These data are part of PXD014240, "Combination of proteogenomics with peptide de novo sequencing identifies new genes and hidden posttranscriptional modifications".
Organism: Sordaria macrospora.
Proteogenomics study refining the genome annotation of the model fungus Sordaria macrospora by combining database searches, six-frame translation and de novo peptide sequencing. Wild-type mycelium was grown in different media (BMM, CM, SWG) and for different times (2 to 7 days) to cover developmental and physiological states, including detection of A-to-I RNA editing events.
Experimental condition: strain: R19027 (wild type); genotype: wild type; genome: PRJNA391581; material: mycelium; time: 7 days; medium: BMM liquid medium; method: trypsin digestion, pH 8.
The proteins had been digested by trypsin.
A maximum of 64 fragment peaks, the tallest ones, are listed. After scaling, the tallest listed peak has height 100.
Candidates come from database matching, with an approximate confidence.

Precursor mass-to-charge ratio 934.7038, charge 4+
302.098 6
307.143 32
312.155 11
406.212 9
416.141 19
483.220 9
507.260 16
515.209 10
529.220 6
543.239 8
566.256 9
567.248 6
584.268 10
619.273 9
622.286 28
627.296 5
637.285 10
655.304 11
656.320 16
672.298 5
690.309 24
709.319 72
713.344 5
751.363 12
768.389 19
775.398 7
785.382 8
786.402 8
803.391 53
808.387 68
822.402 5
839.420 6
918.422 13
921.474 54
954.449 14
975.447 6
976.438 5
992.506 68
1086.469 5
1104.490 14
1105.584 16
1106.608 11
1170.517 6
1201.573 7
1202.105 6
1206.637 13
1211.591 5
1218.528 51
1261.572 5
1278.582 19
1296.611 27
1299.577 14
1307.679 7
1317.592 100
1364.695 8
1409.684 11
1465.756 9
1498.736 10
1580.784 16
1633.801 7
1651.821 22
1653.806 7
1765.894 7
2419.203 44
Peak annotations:
| m/z | ion |
|---|---|
| 307.143 | y2 |
| 406.212 | y3 |
| 507.260 | y4 |
| 622.286 | y5 |
| 709.319 | y6 |
| 808.387 | y7 |
| 921.474 | y8 |
| 992.506 | y9 |
| 1105.584 | y10 |
| 1206.637 | y11 |
| 1307.679 | y12 |
| 1364.695 | y13 |
| 1465.756 | y14 |
| 1580.784 | y15 |
| 1651.821 | y16 |
| 2419.203 | y24 |
| 1409.684 | y28^2 |
| 619.273 | b6 |
| 690.309 | b7 |
| 803.391 | b8 |
| 918.422 | b9 |
| 975.447 | b10 |
| 1104.490 | b11 |
| 1218.528 | b12 |
| 1317.592 | b13 |
| 1633.801 | y16-H2O |
| 672.298 | b7-H2O |
| 785.382 | b8-H2O |
| 1086.469 | b11-H2O |
| 1299.577 | b13-H2O |
| 775.398 | a8 |
| 302.098 | int. N(deam)GE |
| 312.155 | int. PVD |
| 416.141 | int. N(deam)GEN |
| 483.220 | int. PVDGN |
| 543.239 | int. PSESAA |
| 584.268 | int. PVDGNT |
Peptide matches:
- FPSESAAIN(deam)GENVPVDGNTAIADTGTTLALVSDTVC(cam)K	secure
Modified residues: deamidation on N9 and carbamidomethylation on C36 | Chemical formula: C158H255N41O61S | Calculated monoisotopic mass: 3734.7833 Da | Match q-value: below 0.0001 | Neutral mass: 3734.786 Da | Residues the ladder does not order: F1-A6, P14-I21, C36-K37